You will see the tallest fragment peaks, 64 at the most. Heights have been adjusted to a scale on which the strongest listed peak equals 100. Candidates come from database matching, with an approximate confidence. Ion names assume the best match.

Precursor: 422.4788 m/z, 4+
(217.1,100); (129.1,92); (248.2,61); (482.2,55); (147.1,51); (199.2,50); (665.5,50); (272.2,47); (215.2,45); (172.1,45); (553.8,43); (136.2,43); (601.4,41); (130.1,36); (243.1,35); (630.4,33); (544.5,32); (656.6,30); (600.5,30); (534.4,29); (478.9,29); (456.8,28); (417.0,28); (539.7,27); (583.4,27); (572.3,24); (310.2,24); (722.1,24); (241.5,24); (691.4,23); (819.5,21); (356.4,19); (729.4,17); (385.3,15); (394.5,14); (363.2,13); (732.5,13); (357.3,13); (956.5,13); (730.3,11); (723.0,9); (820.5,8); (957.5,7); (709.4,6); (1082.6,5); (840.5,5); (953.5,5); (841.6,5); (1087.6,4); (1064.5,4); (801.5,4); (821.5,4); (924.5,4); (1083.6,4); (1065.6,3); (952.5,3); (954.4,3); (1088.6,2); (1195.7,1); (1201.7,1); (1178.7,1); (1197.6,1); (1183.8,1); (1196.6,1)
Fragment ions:
ion	m/z
y1 +K	147.1
y2 +T	248.2
y3 +D	363.2
y6 +EAK	691.4
y7 +K	819.5
y8 +H	956.5
y8(2+)	478.9
y9 +M	1087.6
y9(2+)	544.5
y11(2+) +EI	665.5
y12(2+) +L	722.1
b5	600.5
b10	1196.6
y1-H2O	129.1
y7-H2O	801.5
y11-H2O(2+)	656.6
a2	217.1
a5	572.3
y7 13C	820.5
y8 13C	957.5
y9 13C	1088.6
Candidate peptides:
  MILEIMHKEAKDTK - 99%
Mods: none
Theoretical neutral mass: 1685.8844 Da
Backbone bonds with an ion: 10 of 13
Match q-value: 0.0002
Organism: Mus musculus
Neutral mass: 1685.886 Da

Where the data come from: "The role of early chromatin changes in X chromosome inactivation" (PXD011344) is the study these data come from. Organism(s): Mus musculus. Recorded for this sample: strain: TX1072 female embryonic stem cell line or derived clone; material: embryonic stem cell nuclear extract; extract: anti-FLAG immunoprecipitation, on-bead digest. The sample was digested using trypsin. Instrument = Orbitrap Fusion; fragmentation = HCD. Low-resolution MS/MS; allow 0.5 m/z on fragment masses.